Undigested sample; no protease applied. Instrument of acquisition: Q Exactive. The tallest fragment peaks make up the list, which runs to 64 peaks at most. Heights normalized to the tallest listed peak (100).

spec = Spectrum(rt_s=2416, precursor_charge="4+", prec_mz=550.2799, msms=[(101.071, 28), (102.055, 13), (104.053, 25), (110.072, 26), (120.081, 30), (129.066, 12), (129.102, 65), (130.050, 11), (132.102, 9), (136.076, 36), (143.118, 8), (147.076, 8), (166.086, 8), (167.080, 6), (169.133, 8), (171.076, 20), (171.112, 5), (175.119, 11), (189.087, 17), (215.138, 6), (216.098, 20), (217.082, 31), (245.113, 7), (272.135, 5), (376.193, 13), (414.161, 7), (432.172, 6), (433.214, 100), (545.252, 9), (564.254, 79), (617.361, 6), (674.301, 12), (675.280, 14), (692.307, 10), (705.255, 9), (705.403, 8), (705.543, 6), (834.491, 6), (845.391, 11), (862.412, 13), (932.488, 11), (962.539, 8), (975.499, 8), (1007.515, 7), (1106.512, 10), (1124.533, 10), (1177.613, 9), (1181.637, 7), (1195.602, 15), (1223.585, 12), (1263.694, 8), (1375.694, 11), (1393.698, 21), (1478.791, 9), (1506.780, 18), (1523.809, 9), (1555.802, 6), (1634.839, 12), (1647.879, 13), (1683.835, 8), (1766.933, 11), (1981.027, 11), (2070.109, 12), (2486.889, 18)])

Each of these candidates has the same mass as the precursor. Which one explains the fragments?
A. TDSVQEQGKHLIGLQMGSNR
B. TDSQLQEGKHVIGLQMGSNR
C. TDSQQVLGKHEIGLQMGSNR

B

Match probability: 0.99
Peak identities: 101.07 = imm(Q), 102.06 = imm(E), 104.05 = imm(M), 110.07 = imm(H), 143.12 = int. IG-CO, 171.11 = int. IG, 175.12 = y1, 189.09 = a2, 216.10 = int. SQ, 217.08 = b2, 272.14 = y2-NH3, 376.19 = y3, 414.16 = b4-H2O, 432.17 = b4, 433.21 = y4, 545.25 = b5, 564.25 = y5, 674.30 = y6-H2O, 675.28 = y6-NH3, 692.31 = y6, 845.39 = y8-NH3, 862.41 = y8, 975.50 = y9, 1106.51 = b10-H2O, 1124.53 = b10, 1195.60 = a11, 1223.59 = b11, 1375.69 = b13-H2O, 1393.70 = b13, 1478.79 = a14, 1506.78 = b14, 1634.84 = b15, 1766.93 = y16